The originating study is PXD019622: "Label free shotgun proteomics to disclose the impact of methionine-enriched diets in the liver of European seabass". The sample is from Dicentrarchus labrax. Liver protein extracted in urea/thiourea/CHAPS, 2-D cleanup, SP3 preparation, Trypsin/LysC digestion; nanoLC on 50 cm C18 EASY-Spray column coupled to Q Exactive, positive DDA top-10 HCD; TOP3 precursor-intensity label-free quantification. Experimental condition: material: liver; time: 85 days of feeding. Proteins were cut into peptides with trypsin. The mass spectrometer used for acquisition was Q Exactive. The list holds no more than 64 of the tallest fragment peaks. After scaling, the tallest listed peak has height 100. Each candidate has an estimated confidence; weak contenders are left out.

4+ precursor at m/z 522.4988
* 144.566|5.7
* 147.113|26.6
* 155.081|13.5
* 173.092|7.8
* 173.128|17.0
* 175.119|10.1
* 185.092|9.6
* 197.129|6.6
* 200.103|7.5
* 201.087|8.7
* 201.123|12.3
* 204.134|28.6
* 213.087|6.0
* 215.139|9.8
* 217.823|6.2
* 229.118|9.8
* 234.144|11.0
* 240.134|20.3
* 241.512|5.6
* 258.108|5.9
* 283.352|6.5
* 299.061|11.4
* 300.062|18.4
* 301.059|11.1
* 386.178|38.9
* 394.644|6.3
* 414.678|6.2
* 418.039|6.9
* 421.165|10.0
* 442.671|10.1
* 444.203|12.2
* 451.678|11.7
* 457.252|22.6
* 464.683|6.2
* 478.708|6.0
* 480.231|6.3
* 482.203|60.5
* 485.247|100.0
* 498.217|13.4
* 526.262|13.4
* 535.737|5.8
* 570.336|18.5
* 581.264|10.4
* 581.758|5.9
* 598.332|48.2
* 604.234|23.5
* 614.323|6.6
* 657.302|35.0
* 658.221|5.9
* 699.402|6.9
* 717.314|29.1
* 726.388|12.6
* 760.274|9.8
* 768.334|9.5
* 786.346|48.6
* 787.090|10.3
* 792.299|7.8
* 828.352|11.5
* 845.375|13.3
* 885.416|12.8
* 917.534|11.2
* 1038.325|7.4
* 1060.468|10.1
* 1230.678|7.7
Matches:
#1 NRDVLQAETSQQLC[+57.0215]C[+57.0215]HK (confidence 0.99)
Modified residues: carbamidomethylation on C14 and carbamidomethylation on C15
Formula: C83H139N29O30S2
Mass error: -1.1 ppm
Residues whose order the peaks leave open: N1-D3, A7-E8, S10-Q11, C15-H16
Labelled peaks: 147.113 y(1) | 444.203 y(3) | 604.234 y(4) | 717.314 y(5) | 845.375 y(6) | 1060.468 y(8) | 581.264 y(9)²⁺ | 386.178 b(3) | 485.247 b(4) | 598.332 b(5) | 726.388 b(6) | 828.352 y(6)-NH3 | 414.678 y(6)-NH3²⁺ | 478.708 y(7)-NH3²⁺ | 457.252 a(4) | 570.336 a(5)